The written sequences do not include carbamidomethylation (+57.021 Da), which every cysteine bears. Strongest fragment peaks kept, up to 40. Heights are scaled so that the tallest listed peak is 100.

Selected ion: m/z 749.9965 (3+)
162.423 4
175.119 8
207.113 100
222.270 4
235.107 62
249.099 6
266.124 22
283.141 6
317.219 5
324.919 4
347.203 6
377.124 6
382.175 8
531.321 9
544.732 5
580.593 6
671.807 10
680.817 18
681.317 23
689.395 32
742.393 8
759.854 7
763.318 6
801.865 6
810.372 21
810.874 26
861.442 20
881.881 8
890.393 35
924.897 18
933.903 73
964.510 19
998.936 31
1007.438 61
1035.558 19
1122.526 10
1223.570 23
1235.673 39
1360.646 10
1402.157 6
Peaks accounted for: y1 +R at 175.119, y3 +TA at 347.203, y5 +AL at 531.321, y7 +GT at 689.395, y9 +GD at 861.442, y11 +CT at 1122.526, y12 +T at 1223.570, y13 +H at 1360.646, y13²⁺ at 680.817, y15²⁺ +SA at 759.854, y16²⁺ +T at 810.372, y17²⁺ +C at 890.393, y18²⁺ +S at 933.903, y19²⁺ +F at 1007.438, b2 +AY at 235.107, b3 +F at 382.175, y13-H2O²⁺ at 671.807, y16-NH3²⁺ at 801.865, y17-NH3²⁺ at 881.881, y18-H2O²⁺ at 924.897, y19-NH3²⁺ at 998.936, a2 at 207.113, y13²⁺ iso1 at 681.317, y16²⁺ iso1 at 810.874
Peptide: AYFSCTSAHTCTGDGTALTAR
Match probability: 99%
Runners-up: none in contention
Modified residues: only the fixed ones
Formula: C92H142N28O34S2
Error: -0.4 ppm
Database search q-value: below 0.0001
From protein: Succinate dehydrogenase [ubiquinone] flavoprotein subunit, mitochondrial (sdha-2, O44954)
Protein positions: 236-256
Observed mass: 2246.968 Da

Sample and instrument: Source species: Caenorhabditis elegans. Sample conditions: material: whole worms; extract: tryptic digest of worm lysate. Enzyme: trypsin. The mass spectrometer was Q Exactive.